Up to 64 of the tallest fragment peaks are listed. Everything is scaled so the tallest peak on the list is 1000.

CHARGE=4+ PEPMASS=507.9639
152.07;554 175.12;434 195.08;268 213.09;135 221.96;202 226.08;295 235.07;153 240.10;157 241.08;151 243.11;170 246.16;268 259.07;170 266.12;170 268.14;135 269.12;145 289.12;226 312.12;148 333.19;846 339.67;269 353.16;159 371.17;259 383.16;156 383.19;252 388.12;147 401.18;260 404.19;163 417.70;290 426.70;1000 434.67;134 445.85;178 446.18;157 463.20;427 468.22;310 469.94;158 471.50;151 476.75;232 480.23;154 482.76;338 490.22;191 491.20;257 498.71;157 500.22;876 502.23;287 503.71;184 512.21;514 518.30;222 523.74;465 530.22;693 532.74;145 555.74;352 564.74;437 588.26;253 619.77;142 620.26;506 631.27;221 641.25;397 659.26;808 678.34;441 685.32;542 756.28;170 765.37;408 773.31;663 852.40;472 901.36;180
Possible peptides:
1. ERDEENQEM[+15.9949]SSC[+57.0215]K[+57.0215]SAR, 0.90
Modifications: oxidation on M9, carbamidomethylation on C12 and carbamidomethylation on K13
Precursor mass error: -0.4 ppm
Explained intensity: 63%
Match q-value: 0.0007
Residues the ladder does not order: E1-D3
Annotation: 175.12 [y(1)], 235.07 [internal M[+15.9949]S], 243.11 [internal NQ], 246.16 [y(2)], 268.14 [b(2)-H2O], 269.12 [b(2)-NH3], 333.19 [y(3)], 339.67 [y(5)++], 383.16 [b(3)-H2O], 401.18 [b(3)], 417.70 [y(7)-H2O++], 426.70 [y(7)++], 468.22 [y(8)-CH4SO++], 500.22 [y(8)++], 502.23 [a(4)], 503.71 [precursor-NH3++++], 512.21 [b(4)-H2O], 518.30 [y(4)], 530.22 [b(4)], 532.74 [y(9)-CH4SO++], 555.74 [y(9)-H2O++], 564.74 [y(9)++], 619.77 [y(10)-H2O++], 620.26 [y(10)-NH3++], 631.27 [a(5)], 641.25 [b(5)-H2O], 659.26 [b(5)], 678.34 [y(5)], 765.37 [y(6)], 773.31 [b(6)], 852.40 [y(7)], 901.36 [b(7)]

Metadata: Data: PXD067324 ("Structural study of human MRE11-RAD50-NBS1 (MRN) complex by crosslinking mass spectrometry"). The material is from Homo sapiens. Crosslinking mass spectrometry of purified recombinant human MRE11-RAD50-NBS1 (MRN) complex bound to DNA in the presence of ATM, to support cryo-EM structural models of DNA end sensing. One crosslinked gel sample was injected twice with two stepped collision energy settings. Conditions of this sample: material: purified recombinant MRN complex with ATM and DNA; strain: Expi293F (expression host); treatment: BS3 crosslinking with 80 bp dsDNA, ATP and ATM; extract: in-gel trypsin digest. The proteins underwent trypsin digestion. Source instrument: Orbitrap Exploris 480. Note that fragments of known charge are reported as if singly charged.